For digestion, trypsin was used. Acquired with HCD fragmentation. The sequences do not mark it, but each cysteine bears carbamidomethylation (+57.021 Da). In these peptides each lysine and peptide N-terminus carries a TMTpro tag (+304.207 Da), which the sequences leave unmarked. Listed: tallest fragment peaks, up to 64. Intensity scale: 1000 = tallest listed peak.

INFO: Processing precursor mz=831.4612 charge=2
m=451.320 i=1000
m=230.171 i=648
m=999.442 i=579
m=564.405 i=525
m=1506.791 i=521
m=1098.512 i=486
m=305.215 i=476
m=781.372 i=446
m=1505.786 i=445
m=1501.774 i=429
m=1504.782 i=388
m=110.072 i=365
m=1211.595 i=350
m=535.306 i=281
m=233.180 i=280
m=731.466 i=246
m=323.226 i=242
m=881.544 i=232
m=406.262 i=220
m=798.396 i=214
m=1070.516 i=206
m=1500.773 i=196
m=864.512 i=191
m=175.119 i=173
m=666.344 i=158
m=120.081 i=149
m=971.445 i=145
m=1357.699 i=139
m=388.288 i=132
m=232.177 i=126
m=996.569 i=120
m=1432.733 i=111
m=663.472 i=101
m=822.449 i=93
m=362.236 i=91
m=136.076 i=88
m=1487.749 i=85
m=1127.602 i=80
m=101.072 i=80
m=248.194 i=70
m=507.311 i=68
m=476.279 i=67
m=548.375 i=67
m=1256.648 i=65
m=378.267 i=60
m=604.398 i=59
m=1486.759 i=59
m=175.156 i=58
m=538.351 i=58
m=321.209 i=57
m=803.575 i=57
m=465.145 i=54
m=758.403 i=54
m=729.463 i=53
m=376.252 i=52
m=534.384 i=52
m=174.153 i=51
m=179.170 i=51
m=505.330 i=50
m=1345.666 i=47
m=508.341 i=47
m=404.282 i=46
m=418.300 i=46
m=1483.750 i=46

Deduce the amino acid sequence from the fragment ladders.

A precursor at m/z 831.4612 with charge 2+ means a neutral mass of 1660.908 Da.

The y ions, taken from the C-terminus, build up from water plus a proton (19.018):
y1 451.320: +432.302 = K(+304.21)
y2 564.405: +113.085 = L/I
y3 663.472: +99.067 = V
y(n) 881.544: +218.072 = perhaps A + M(+15.99), or M + S (order unknown)
y(n) 996.569: +115.025 = D
y(n) 1127.602: +131.033 = M
y(n) 1256.648: +129.046 = E
Delta mass, final y ion to intact peptide (MH+): 405.27 = T with the terminal +304.21

b ladder, starting at 1.007 for a proton, read from the N-terminus:
b1 406.262: +405.255 = T with the terminal +304.21
b2 535.306: +129.044 = E
b3 666.344: +131.038 = M
b4 781.372: +115.028 = D
b(n) 999.442: +218.070 = perhaps A + M(+15.99), or M + S (order unknown)
b(n) 1098.512: +99.070 = V
b(n) 1211.595: +113.083 = L/I
Difference between MH+ less water and the last b ion: 432.31 = K(+304.21)

Reading, N- to C-terminus: TEMD[218.070]VLK (unresolved stretches are given as masses). I and L are not distinguished.

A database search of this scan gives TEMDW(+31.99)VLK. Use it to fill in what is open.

The gap of 218.070 is W(+31.99), calculated 218.069.
Peptide mass: 1660.899 Da (calculated).

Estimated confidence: 90%
Assignments: 451.320 is y1; 564.405 is y2; 663.472 is y3; 881.544 is y4; 996.569 is y5; 1127.602 is y6; 1256.648 is y7; 406.262 is b1; 535.306 is b2; 666.344 is b3; 781.372 is b4; 999.442 is b5; 1098.512 is b6; 1211.595 is b7; 864.512 is y4-NH3; 378.267 is a1; 507.311 is a2; 971.445 is a5; 1070.516 is a6; 822.449 is p-H2O++; 465.145 is int(MDW(+31.99)); 305.215 is intact tag